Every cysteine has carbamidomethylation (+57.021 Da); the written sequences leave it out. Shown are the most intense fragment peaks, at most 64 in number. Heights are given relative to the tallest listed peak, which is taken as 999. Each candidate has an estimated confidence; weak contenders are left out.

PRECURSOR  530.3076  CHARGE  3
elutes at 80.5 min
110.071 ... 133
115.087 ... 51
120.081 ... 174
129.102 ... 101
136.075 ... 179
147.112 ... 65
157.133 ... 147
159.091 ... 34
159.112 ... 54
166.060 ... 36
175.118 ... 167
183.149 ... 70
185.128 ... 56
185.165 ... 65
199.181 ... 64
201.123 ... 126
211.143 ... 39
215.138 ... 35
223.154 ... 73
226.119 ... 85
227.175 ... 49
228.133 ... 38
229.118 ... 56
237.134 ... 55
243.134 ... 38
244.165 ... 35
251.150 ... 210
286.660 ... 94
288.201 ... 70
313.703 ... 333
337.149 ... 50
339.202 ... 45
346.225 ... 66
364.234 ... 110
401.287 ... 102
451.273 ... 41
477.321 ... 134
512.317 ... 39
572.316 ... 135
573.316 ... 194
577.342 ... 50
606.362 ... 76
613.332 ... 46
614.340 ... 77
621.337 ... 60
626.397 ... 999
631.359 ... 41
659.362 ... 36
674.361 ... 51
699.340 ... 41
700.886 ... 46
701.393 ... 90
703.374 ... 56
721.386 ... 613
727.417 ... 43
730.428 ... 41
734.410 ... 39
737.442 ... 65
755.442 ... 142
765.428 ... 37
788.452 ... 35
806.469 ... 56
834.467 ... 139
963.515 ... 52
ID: HLLIEDIEPQLLR (confidence 99%)
Elemental formula: C72H121N19O21; Monoisotopic mass: 1587.8984 Da; Matched intensity: 61%; Bond coverage: 10 of 12; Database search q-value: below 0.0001; Measured neutral mass: 1587.901 Da; Order not fixed by the main ion series: H1-L2, P9-Q10
Labelled peaks:
110.071 ... 133 <Imm-H>
115.087 ... 51 <unassigned>
120.081 ... 174 <unassigned>
129.102 ... 101 <unassigned>
136.075 ... 179 <unassigned>
147.112 ... 65 <unassigned>
157.133 ... 147 <unassigned>
159.091 ... 34 <unassigned>
159.112 ... 54 <unassigned>
166.060 ... 36 <unassigned>
175.118 ... 167 <y1>
183.149 ... 70 <unassigned>
185.128 ... 56 <unassigned>
185.165 ... 65 <unassigned>
199.181 ... 64 <int(LL-CO)>
201.123 ... 126 <int(DI-CO)>
211.143 ... 39 <unassigned>
215.138 ... 35 <int(IE-CO)>
223.154 ... 73 <a2>
226.119 ... 85 <int(PQ)>
227.175 ... 49 <int(LL)>
228.133 ... 38 <unassigned>
229.118 ... 56 <int(DI)>
237.134 ... 55 <unassigned>
243.134 ... 38 <int(IE)>
244.165 ... 35 <unassigned>
251.150 ... 210 <b2>
286.660 ... 94 <unassigned>
288.201 ... 70 <y2>
313.703 ... 333 <y5²⁺>
337.149 ... 50 <unassigned>
339.202 ... 45 <int(PQL)>
346.225 ... 66 <b3-H2O>
364.234 ... 110 <b3>
401.287 ... 102 <y3>
451.273 ... 41 <unassigned>
477.321 ... 134 <b4>
512.317 ... 39 <y4-NH3>
572.316 ... 135 <unassigned>
573.316 ... 194 <unassigned>
577.342 ... 50 <unassigned>
606.362 ... 76 <b5>
613.332 ... 46 <unassigned>
614.340 ... 77 <unassigned>
621.337 ... 60 <unassigned>
626.397 ... 999 <y5>
631.359 ... 41 <unassigned>
659.362 ... 36 <unassigned>
674.361 ... 51 <unassigned>
699.340 ... 41 <unassigned>
700.886 ... 46 <unassigned>
701.393 ... 90 <unassigned>
703.374 ... 56 <b6-H2O>
721.386 ... 613 <b6>
727.417 ... 43 <unassigned>
730.428 ... 41 <unassigned>
734.410 ... 39 <unassigned>
737.442 ... 65 <unassigned>
755.442 ... 142 <y6>
765.428 ... 37 <unassigned>
788.452 ... 35 <unassigned>
806.469 ... 56 <unassigned>
834.467 ... 139 <b7>
963.515 ... 52 <b8>

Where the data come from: In terms of species, the sample is from Nasonia vitripennis. The proteins were cleaved with trypsin. Analysis was carried out on Q Exactive HF.